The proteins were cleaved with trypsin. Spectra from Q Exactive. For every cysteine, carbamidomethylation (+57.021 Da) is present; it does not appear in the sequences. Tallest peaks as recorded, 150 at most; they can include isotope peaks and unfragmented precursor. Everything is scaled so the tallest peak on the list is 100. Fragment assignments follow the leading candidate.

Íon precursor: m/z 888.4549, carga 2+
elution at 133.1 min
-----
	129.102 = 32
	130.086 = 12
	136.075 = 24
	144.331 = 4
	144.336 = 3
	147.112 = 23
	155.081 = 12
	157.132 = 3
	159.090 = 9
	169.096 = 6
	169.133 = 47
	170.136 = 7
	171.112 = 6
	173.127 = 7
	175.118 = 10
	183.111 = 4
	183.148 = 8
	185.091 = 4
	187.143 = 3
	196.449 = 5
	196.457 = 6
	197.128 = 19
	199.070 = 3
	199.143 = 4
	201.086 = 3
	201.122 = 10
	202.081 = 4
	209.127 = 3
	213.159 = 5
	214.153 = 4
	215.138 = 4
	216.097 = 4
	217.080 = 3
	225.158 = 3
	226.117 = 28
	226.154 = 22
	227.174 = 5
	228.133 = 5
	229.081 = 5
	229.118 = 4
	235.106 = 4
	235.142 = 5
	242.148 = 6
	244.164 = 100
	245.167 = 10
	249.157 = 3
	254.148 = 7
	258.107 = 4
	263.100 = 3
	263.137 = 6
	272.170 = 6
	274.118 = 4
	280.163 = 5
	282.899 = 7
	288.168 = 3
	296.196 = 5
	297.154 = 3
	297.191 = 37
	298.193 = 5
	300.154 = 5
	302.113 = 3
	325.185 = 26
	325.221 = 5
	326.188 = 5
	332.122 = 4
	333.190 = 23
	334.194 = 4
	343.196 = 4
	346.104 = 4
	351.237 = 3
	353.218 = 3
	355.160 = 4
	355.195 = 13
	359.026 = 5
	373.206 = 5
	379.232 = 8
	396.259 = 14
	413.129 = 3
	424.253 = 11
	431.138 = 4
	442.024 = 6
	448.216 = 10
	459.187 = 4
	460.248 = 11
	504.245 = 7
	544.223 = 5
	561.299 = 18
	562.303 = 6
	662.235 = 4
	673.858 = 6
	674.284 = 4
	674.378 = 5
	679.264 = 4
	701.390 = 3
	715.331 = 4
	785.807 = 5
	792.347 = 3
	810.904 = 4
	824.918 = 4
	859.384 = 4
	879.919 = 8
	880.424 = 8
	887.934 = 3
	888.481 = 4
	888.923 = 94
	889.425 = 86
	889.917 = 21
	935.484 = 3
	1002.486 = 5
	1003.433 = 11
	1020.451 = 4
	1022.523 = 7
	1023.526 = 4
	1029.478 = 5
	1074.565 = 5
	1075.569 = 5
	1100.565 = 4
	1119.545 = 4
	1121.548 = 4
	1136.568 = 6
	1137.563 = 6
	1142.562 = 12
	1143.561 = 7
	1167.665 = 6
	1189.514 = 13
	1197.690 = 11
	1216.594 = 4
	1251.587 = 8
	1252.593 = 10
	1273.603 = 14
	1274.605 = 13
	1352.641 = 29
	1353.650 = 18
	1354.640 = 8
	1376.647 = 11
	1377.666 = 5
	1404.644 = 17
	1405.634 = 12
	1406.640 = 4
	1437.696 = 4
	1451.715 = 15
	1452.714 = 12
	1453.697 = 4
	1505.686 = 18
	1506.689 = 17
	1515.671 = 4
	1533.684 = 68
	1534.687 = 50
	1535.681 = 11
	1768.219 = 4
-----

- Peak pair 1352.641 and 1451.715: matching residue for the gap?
  Measured gap 99.074 versus residue mass 99.068: a match to valine (V).

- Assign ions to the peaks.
  - 147.112: y(1)
- 333.190: y(2)
- 448.216: y(3)
- 561.299: y(4)
- 674.378: y(5)
- 1022.523: y(8)
- 1136.568: y(9)
- 1251.587: y(10)
- 1352.641: y(11)
- 1451.715: y(12)
- 226.117: b(3)
- 325.185: b(4)
- 424.253: b(5)
- 129.102: y(1)-H2O
- 130.086: y(1)-NH3
- 1119.545: y(9)-NH3
- 297.191: a(4)
- 396.259: a(5)
- 254.148: internal GPV
- 296.196: internal PVV
- 353.218: internal GPVV
- 159.090: imm. W
- 298.193: a(4) M+1
- 326.188: b(4) M+1
- 334.194: y(2) M+1
- 562.303: y(4) M+1
- 1023.526: y(8) M+1
- 1137.563: y(9) M+1
- 1252.593: y(10) M+1
- 1353.650: y(11) M+1
- 1452.714: y(12) M+1

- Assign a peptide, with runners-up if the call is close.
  {"AGPVVTDNSNFILDWK": "very strong, 99%"}

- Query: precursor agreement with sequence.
  Taking 888.4518 as the calculated m/z, the error equals +3.5 ppm.

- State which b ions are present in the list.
  b3, b4 and b5.

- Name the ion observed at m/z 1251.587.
  The m/z 1251.587 peak is y(10), meaning the last 10 residues (DNSNFILDWK), charge 1+.